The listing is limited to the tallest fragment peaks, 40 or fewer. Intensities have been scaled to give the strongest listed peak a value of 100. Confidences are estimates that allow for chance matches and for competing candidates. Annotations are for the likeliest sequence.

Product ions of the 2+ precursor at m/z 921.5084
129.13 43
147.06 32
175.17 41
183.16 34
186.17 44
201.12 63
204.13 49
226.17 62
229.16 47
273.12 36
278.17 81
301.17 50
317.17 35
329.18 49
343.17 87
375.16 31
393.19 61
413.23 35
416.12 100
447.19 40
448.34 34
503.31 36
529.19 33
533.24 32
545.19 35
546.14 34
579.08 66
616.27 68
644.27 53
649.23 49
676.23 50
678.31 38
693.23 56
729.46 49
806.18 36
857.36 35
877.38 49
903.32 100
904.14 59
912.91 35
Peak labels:
| m/z | ion |
|---|---|
| 147.06 | y1 |
| 204.13 | y2 |
| 317.17 | y3 |
| 616.27 | y6 |
| 729.46 | y7 |
| 301.17 | b4 |
| 644.27 | b7 |
| 129.13 | y1-H2O |
| 226.17 | b3-H2O |
Suggested sequence: ATAGK(cam)TGEVQLLGNQIGK
Confidence: 0.40
Other candidates: -
Observed mass: 1841.002 Da

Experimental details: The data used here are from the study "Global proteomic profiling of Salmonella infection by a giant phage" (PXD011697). The sample analysed here came from Salmonella phage SPN3US. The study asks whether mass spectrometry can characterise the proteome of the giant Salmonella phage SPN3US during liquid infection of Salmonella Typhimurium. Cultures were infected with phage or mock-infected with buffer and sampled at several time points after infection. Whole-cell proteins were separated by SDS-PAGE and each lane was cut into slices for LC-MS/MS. Protein digestion was performed with trypsin. Spectra were acquired on Orbitrap Fusion Lumos. Low-resolution MS/MS; allow 0.5 m/z on fragment masses.